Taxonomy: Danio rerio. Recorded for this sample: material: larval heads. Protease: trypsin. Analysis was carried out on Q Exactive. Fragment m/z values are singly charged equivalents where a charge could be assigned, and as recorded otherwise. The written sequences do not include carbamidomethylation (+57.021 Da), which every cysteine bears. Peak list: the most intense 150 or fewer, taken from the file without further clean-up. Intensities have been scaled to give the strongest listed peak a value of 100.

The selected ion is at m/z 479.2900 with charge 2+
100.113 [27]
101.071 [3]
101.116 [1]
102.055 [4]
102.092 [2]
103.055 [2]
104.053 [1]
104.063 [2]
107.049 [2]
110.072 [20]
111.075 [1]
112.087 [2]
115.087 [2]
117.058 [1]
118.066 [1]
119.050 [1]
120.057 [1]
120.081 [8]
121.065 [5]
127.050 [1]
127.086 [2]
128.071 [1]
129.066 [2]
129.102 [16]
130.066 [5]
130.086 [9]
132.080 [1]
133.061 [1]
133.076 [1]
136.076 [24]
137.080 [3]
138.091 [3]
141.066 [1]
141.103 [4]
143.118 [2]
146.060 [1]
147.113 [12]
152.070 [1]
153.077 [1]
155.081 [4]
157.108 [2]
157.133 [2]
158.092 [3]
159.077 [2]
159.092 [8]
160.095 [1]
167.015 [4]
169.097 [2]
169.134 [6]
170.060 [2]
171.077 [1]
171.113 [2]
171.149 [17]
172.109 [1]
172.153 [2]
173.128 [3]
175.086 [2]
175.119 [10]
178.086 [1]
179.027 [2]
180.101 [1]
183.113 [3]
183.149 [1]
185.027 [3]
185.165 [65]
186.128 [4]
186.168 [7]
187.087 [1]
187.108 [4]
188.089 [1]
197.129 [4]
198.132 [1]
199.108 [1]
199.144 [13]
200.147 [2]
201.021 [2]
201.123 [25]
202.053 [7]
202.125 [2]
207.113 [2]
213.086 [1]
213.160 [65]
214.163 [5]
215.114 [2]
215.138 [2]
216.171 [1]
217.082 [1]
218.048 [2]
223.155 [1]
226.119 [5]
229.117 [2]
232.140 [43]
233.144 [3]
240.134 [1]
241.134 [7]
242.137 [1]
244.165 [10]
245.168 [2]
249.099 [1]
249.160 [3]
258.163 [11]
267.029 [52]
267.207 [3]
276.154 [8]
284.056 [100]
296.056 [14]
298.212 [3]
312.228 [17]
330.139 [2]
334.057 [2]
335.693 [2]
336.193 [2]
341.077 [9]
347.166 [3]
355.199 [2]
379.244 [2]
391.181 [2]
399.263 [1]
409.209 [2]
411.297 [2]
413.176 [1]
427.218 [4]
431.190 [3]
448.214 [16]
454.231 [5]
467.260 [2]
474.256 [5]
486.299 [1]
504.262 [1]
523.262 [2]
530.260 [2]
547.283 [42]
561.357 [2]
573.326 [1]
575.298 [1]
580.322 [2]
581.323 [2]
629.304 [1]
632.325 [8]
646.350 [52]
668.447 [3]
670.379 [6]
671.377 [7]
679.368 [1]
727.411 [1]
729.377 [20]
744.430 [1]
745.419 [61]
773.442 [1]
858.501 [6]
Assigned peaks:
mz,ion
112.087,imm(R-NH3)
157.108,y1-H2O
158.092,y1-NH3
175.119,y1
185.165,a2
186.168,a2 isotope
213.160,b2
214.163,b2 isotope
215.114,y2-NH3
232.140,y2
233.144,y2 isotope
298.212,int. VVV
312.228,b3
330.139,y3-NH3
347.166,y3
399.263,int. VVVT
411.297,b4
431.190,y4-NH3
448.214,y4
530.260,y5-NH3
547.283,y5
646.350,y6
727.411,y7-H2O
745.419,y7
858.501,y8
Candidate sequences:
1) VLVVVTDGR: secure
Mods: none
Molecular formula: C42H76N12O13
Calculated monoisotopic mass: 956.5655 Da
Source protein: Collagen alpha-1(XII) chain (col12a1a, A0AB32TBL0)
Precursor neutral mass: 956.565 Da
Residues the ladder does not order: none